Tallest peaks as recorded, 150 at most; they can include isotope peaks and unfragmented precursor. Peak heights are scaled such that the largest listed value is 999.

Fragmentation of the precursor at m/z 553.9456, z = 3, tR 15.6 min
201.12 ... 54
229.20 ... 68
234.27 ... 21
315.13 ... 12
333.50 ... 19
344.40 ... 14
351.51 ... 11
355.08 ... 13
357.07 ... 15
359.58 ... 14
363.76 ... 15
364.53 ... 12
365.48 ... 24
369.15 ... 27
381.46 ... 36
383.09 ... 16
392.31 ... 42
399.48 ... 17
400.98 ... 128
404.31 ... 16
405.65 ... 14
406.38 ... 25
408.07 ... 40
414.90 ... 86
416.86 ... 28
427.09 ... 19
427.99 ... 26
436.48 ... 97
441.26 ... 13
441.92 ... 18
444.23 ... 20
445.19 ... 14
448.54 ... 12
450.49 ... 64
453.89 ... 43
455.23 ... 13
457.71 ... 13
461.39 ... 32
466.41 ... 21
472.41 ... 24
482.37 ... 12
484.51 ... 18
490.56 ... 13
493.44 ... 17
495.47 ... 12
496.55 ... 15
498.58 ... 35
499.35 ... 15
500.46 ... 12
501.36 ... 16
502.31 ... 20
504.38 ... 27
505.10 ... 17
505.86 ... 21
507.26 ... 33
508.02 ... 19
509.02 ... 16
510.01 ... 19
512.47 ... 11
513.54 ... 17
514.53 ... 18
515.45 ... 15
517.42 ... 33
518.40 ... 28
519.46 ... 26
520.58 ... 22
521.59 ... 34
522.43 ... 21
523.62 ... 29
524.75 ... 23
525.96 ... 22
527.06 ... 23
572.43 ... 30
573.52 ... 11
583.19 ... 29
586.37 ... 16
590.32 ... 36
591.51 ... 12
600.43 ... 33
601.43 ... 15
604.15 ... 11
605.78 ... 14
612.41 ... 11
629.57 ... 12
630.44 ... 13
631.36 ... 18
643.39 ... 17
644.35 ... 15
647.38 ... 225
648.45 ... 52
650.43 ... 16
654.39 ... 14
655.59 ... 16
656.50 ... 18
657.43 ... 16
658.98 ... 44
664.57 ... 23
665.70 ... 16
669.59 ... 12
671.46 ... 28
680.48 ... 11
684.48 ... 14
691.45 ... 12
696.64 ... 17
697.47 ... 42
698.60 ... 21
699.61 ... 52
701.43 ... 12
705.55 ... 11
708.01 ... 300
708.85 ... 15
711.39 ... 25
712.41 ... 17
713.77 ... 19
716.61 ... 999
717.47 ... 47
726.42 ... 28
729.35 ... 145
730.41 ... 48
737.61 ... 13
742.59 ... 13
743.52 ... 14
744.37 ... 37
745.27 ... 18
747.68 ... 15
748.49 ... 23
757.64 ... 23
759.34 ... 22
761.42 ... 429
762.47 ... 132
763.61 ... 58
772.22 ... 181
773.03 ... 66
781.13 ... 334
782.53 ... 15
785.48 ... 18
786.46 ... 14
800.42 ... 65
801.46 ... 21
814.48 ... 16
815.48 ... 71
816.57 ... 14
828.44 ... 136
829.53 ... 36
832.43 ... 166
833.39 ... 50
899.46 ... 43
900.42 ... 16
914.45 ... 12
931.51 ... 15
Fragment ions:
- 716.61: y13++
- 761.42: y7+
- 781.13: y14++
- 647.38: y6+
- 772.22: y14-H2O++ or y14-NH3++
- 832.43: y8+
- 729.35: b6+
- 828.44: b7+
- 762.47: y7+ M+1
- 414.90: b7++
- 229.20: b2+
- 201.12: a2+
- 648.45: y6+ M+1
- 833.39: y8+ M+1
- 730.41: b6+ M+1
- 899.46: b8+
- 829.53: b7+ M+1
- 590.32: y5+
- 507.26: b9++
- 461.39: y4+
- 711.39: b6-H2O+
- 234.27: y2+
- 900.42: b8+ M+1
- 591.51: y5+ M+1
Call: VEDKEQVANGEQVSK (confidence 0.99)
Modified residues: none; Molecular formula: C68H114N20O28; Monoisotopic mass: 1658.8111 Da; Mass error: +2.3 ppm; Share of listed intensity explained: 51%; Backbone bonds with an ion: 9 of 14; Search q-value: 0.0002; Measured neutral mass: 1658.815 Da

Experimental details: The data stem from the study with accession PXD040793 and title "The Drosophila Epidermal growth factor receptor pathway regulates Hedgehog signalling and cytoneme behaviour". Material from Drosophila melanogaster was analysed. Sample details: material: whole larvae; genotype: act-Gal4, Gal80ts > UAS-Ihog-RFP; treatment: RFP-Trap pull-down of Ihog-RFP; time: 18 h transgene expression; extract: RFP-Trap immunoprecipitate. Peptides were generated by digestion with trypsin. The instrument in this experiment was LTQ Orbitrap Velos; ions were fragmented by CID. Low-resolution MS/MS; allow 0.5 m/z on fragment masses.